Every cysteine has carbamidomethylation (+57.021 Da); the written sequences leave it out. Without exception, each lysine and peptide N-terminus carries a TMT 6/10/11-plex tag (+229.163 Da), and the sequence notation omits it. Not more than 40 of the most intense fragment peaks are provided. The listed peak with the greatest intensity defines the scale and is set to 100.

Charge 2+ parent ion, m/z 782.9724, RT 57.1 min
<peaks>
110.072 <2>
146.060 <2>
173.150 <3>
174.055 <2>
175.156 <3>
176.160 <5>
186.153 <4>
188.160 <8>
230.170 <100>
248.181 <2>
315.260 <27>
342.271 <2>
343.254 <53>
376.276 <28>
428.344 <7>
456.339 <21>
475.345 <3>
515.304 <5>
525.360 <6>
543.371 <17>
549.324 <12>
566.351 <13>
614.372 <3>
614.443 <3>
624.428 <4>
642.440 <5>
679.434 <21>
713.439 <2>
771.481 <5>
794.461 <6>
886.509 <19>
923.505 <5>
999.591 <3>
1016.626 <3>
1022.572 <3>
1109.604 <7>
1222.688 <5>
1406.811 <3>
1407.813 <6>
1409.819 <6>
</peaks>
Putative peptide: LISVEDLW(kyn)K
How sure: very likely, 90%
Molecular formula: C67[13C]8H123N13[15N]2O20
Explained intensity: 85%
Bonds covered: 8 of 8
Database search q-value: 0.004
From protein: Stromal interaction molecule 1 (Stim1, P70302)
Organism: Mus musculus
Residues the ladder does not order: none
Interpreted peaks:
| m/z | ion |
|---|---|
| 230.170 | tag ion |
| 315.260 | a1 |
| 343.254 | b1 |
| 376.276 | y1 |
| 428.344 | a2 |
| 456.339 | b2 |
| 525.360 | b3-H2O |
| 543.371 | b3 |
| 549.324 | y2-NH3 |
| 566.351 | y2 |
| 614.443 | a4 |
| 624.428 | b4-H2O |
| 642.440 | b4 |
| 679.434 | y3 |
| 771.481 | b5 |
| 794.461 | y4 |
| 886.509 | b6 |
| 923.505 | y5 |
| 999.591 | b7 |
| 1022.572 | y6 |
| 1109.604 | y7 |
| 1222.688 | y8 |

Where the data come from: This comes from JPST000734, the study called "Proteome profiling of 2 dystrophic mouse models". Taxon: Mus musculus. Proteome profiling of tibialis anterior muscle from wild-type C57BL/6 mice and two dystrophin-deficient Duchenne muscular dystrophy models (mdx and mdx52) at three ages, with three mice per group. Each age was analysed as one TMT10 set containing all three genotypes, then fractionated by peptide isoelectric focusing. The sample: strain: C57BL/6 background; material: tibialis anterior muscle; health: mixed: healthy and Duchenne muscular dystrophy models; time: 80 weeks of age; multiplexed genotypes: wild type, mdx, mdx52 (3 mice each); fraction: IEF fraction 43. Proteolytic enzyme: trypsin. Measured on Q Exactive (HCD).